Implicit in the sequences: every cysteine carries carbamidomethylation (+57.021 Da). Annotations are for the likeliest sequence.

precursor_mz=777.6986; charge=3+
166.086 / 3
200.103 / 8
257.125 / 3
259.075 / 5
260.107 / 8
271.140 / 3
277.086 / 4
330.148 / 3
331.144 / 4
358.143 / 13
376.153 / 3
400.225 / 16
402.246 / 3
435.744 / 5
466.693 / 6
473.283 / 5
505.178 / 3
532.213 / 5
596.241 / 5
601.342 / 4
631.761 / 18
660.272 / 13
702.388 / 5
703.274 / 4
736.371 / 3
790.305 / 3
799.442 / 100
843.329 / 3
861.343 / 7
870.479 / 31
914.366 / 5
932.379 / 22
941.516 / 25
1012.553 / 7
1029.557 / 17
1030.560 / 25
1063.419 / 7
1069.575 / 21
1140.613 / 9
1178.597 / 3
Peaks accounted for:
ion	m/z
int(QA)	200.103
int(QAG)	257.125
int(MQ)	260.107
int(AGAA)	271.140
int(AMQ)	331.144
y8^2	400.225
y4	402.246
y9^2	435.744
y5	473.283
y6	601.342
y7	702.388
b6	703.274
b7	790.305
y8	799.442
b8-H2O	843.329
b8	861.343
y9	870.479
b9-H2O	914.366
b9	932.379
y10	941.516
y11	1012.553
b10	1063.419
y12	1069.575
y13	1140.613
What it could be:
#1 LADDCQSAAMQAGAAAPTQAGGLR [secure, 99%]
Matched intensity: 70% | Cleavages seen: 15 of 23 | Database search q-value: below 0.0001 | Organism: Cupriavidus necator | Precursor neutral mass: 2330.074 Da | Order not fixed by the main ion series: L1-Q6, G21-R24

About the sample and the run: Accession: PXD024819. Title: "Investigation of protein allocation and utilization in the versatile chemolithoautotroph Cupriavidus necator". Derived from Cupriavidus necator H16. Recorded for this sample: strain: H16 (DSM 428); genome: GCA_000009285.2; material: whole cells; setting: chemostat steady state; medium: minimal medium, ammonium limitation (fructose carbon source); dilution rate: 0.25 per hour. The digesting enzyme was trypsin. Instrument and fragmentation method: Q Exactive HF, HCD.